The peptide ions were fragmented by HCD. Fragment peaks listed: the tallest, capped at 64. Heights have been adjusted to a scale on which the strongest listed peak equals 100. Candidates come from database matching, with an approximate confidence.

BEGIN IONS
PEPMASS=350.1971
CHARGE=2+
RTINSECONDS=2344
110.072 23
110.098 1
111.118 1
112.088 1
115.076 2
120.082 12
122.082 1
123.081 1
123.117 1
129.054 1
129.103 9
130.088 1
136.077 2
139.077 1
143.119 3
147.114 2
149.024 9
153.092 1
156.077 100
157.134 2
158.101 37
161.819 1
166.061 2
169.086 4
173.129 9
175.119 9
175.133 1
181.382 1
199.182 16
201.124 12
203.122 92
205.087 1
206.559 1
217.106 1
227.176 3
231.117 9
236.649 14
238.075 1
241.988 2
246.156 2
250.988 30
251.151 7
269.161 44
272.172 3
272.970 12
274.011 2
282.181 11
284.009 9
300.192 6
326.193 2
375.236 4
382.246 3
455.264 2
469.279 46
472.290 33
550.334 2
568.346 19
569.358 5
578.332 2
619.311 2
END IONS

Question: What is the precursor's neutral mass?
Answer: The value is 698.380 Da, the product of (m/z − 1.00728) and 2.

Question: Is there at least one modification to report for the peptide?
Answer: Negative.

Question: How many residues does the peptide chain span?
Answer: 6 residues long.

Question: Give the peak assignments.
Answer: y1 (156.077) | y2 (269.161) | y3 (382.246) | y4 (469.279) | y5 (568.346) | b2 (231.117) | y2-H2O (251.151) | y5-H2O (550.334) | a2 (203.122) | int. SI-CO (173.129) | int. II-CO (199.182) | int. SI (201.124) | int. II (227.176) | int. VSI-H2O (282.181) | int. VSI (300.192) | immonium H (110.072)

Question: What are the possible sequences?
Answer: MVSIIH, probability 98%